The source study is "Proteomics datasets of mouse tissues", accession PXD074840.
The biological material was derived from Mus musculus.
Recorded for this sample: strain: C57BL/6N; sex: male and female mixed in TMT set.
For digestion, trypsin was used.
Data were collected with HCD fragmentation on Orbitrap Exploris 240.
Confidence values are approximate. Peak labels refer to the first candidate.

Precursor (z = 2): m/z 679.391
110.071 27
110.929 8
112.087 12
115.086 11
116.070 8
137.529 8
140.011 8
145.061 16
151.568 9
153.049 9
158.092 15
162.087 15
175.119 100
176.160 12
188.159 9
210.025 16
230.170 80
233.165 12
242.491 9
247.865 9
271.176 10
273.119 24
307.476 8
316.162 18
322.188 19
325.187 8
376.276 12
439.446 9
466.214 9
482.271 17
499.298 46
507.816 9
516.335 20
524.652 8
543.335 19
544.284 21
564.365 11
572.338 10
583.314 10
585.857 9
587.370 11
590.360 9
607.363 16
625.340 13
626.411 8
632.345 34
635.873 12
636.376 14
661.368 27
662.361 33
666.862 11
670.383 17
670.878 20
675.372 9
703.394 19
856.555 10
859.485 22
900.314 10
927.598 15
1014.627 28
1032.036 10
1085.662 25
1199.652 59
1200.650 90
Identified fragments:
112.09	R-NH3 immonium
145.06	b(2)
158.09	y(1)-NH3
175.12	y(1)
230.17	whole tag
271.18	y(2)-NH3
273.12	b(3)
325.19	internal-PNL
482.27	y(4)-NH3
499.30	y(4)
507.82	y(7) 2+
516.34	internal-SAK(tmt)
543.34	y(8) 2+
587.37	internal-ASAK(tmt)
607.36	y(9) 2+
635.87	y(10) 2+
636.38	y(10) 2+ M+1
670.38	precursor-H2O 2+
670.88	precursor-NH3 2+
856.56	y(5)
859.49	b(7)
927.60	y(6)
1014.63	y(7)
1085.66	y(8)
Match: SGQASAK(tmt)PNLR
How sure: almost certain
Could also be: none
Modified residues: a TMT 6/10/11-plex tag on K7
Molecular formula: C54[13C]4H101N18[15N]O18
Theoretical neutral mass: 1356.7677 Da
Intensity explained: 47%
Backbone bonds with an ion: 8 of 10
Measured neutral mass: 1356.767 Da